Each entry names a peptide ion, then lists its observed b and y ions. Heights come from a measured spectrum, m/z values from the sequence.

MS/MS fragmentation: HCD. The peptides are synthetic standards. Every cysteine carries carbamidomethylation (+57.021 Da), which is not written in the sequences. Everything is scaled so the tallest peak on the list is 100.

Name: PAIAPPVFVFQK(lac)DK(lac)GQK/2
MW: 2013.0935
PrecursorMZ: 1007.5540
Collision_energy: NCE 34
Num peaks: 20
147.113 11 y1
169.097 100 b2
275.171 6 y2
282.181 71 b3
332.193 10 y3
353.218 33 b4
450.271 8 b5
532.309 22 y4
647.336 12 y5
782.922 5 y12^2
831.448 63 y13^2
847.452 14 y6
975.511 12 y7
1122.579 35 y8
1221.647 18 y9
1368.716 22 y10
1467.784 6 y11
1564.837 22 y12
1661.890 44 y13
1732.927 7 y14

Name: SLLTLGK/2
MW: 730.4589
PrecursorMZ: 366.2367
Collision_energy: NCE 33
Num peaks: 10
147.113 31 y1
201.123 24 b2
204.134 1 y2
314.207 5 b3
317.218 3 y3
322.721 1 y6^2
415.255 1 b4
418.266 5 y4
531.350 100 y5
644.434 4 y6

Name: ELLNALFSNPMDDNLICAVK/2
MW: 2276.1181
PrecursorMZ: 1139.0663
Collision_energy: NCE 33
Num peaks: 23
147.113 16 y1
243.134 62 b2
246.181 18 y2
317.218 16 y3
356.218 16 b3
470.261 13 b4
477.249 93 y4
541.298 50 b5
590.333 46 y5
638.307 6 y11^2
654.382 9 b6
703.417 14 y6
801.451 4 b7
817.460 29 y7
932.487 26 y8
1047.514 21 y9
1178.554 9 y10
1275.607 100 y11
1389.650 21 y12
1476.682 33 y13
1623.750 24 y14
1736.835 6 y15
1807.872 2 y16

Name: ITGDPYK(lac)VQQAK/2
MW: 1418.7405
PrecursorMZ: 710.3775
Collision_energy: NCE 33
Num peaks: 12
147.113 35 y1
215.139 100 b2
218.150 18 y2
346.208 29 y3
387.187 43 b4
474.267 55 y4
517.287 22 y8^2
573.336 69 y5
773.452 43 y6
936.515 14 y7
1033.568 62 y8
1205.616 51 y10

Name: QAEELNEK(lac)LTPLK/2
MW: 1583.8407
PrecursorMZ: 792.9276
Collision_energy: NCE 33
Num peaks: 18
147.113 30 y1
200.103 16 b2
260.197 13 y2
329.146 21 b3
357.250 100 y3
458.188 5 b4
458.297 49 y4
571.272 2 b5
571.381 15 y5
771.497 20 y6
814.358 2 b7
900.540 20 y7
1014.583 58 y8
1127.667 32 y9
1256.710 25 y10
1385.752 30 y11
1438.742 2 b12
1456.789 8 y12

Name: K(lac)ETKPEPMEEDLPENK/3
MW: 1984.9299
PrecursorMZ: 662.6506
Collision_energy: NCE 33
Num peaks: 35
147.113 9 y1
244.129 13 y4^2
261.156 31 y2
328.684 4 b5^2
330.166 27 b2
390.198 5 y3
393.206 4 b6^2
431.214 13 b3
441.732 39 b7^2
487.227 1 y8^2
487.251 100 y4
507.252 8 b8^2
559.309 4 b4
571.774 6 b9^2
600.335 27 y5
601.274 14 y10^2
636.295 2 b10^2
656.361 5 b5
693.808 8 b11^2
714.322 2 y12^2
715.362 18 y6
778.369 1 y13^2
785.404 35 b6
828.893 3 y14^2
844.405 21 y7
893.414 1 y15^2
973.447 29 y8
1013.497 12 b8
1104.488 11 y9
1142.540 5 b9
1201.541 13 y10
1271.582 1 b10
1386.609 7 b11
1427.636 6 y12
1499.693 2 b12